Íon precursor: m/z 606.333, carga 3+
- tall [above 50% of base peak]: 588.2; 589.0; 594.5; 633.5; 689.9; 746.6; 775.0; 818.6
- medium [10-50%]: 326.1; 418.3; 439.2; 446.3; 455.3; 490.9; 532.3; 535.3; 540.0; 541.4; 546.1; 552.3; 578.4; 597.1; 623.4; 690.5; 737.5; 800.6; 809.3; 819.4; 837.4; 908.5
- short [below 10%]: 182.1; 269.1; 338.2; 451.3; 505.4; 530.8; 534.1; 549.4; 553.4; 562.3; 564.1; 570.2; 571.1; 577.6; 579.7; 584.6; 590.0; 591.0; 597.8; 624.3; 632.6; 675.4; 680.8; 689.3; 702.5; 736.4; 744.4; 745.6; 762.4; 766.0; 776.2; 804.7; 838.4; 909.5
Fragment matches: y1+ = 182.1, y2+ = 269.1, y3+ = 326.1, b1+ = 418.3, y4+ = 439.2, b6++ = 490.9, b7-H2O++ = 532.3, b7++ = 541.4, y5+ = 552.3, y5+ M+1 = 553.4, b8-H2O++ = 589.0, b8++ = 597.8, y6+ = 623.4, b9++ = 633.5, b3+ = 675.4, b10-H2O++ = 680.8, b10++ = 689.9, y7+ = 736.4, b11-H2O++ = 737.5, b4-H2O+ = 744.4, b11++ = 746.6, b4+ = 762.4, b12-H2O++ = 766.0, b12++ = 775.0, b13++ = 818.6, y8+ = 837.4, y8+ M+1 = 838.4, y9+ = 908.5
Leading candidate: (+304.21)-LPC(+57.02)SFATLALLGSY (prob. 90%)
Molecular formula: C78[13C]7H134N16[15N]2O23S | Calculated monoisotopic mass: 1815.9765 Da | Matched intensity: 61% | Protein: Protein 4.1 (EPB41, P11171) | Protein positions: 318-331 | Observed mass: 1815.977 Da | Order not fixed by the main ion series: P2-C3

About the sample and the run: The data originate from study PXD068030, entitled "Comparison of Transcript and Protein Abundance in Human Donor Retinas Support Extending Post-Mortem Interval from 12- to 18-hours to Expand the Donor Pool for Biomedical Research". Organism: Homo sapiens. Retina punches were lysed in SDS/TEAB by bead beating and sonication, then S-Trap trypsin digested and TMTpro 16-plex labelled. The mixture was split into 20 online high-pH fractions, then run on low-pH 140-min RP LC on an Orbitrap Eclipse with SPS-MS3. Experimental condition: material: retina (macular punch inferior to fovea); mixed in multiplex: post-mortem interval 12 h and 18 h, 7 donors; fraction: high pH fraction 35% acetonitrile. The proteins were cleaved with trypsin. The instrument was Orbitrap Eclipse, and the fragmentation method was CID. Fragments were measured at unit resolution, so match them within 0.5 m/z.